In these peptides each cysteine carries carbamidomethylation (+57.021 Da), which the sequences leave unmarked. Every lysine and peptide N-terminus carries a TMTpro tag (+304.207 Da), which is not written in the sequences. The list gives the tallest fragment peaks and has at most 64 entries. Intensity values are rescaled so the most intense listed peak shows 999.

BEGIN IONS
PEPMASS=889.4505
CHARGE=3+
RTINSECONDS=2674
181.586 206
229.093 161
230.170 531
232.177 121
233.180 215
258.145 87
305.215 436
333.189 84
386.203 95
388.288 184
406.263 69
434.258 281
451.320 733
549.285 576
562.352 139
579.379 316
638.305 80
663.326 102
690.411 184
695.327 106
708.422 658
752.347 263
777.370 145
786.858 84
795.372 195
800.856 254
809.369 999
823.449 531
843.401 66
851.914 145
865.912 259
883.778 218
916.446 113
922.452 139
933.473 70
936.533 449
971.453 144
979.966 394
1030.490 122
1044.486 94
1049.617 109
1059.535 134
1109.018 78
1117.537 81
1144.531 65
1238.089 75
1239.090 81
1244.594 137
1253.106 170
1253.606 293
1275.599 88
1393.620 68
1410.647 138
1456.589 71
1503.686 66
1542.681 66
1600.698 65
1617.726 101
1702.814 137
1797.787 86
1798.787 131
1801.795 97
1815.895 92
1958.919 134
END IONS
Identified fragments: y1 at 451.32; y2 at 579.38; y3 at 708.42; y4 at 823.45; y5 at 936.53; y6 at 1049.62; y15 2+ at 1059.54; b1 at 434.26; b2 at 549.29; b3 at 663.33; b4 at 777.37; b5 at 933.47; b8 at 1275.60; b8 2+ at 638.31; b9 2+ at 695.33; b10 at 1503.69; b10 2+ at 752.35; b11 at 1617.73; b11 2+ at 809.37; b12 2+ at 865.91; b13 2+ at 922.45; b14 at 1958.92; b14 2+ at 979.97; b15 2+ at 1044.49; y2-NH3 at 562.35; y3-H2O at 690.41; b5-NH3 at 916.45; b6-NH3 at 1030.49; b7-NH3 at 1144.53; b11-NH3 at 1600.70; b11-NH3 2+ at 800.86; b14-NH3 2+ at 971.45; a1 at 406.26; parent-NH3 3+ at 883.78; int NN at 229.09; tag ion at 305.22
Match: EDNNRNNNNNNILDEQK, firm
Calculated mass: 2665.3301 Da
Matched intensity: 70%
Backbone bonds with an ion: 14 of 16
Residues whose order the peaks leave open: none

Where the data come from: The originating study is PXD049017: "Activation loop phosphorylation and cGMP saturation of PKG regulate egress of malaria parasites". Derived from Plasmodium falciparum 3D7. The sample: strain: 3D7; material: schizonts; treatment: compound 2 for 2 h then washout for 15 min; extract: phosphopeptides (SMOAC TiO2 and Fe-NTA), high pH reversed-phase fraction; tmt mix: PKG-GFP control, pkg T695A and pkg T695E lines (rapamycin treated), 3 biological x 2 technical replicates; fraction: 4. Proteins were proteolysed with trypsin. The measurements used Orbitrap Eclipse as the mass spectrometer and HCD for fragmentation.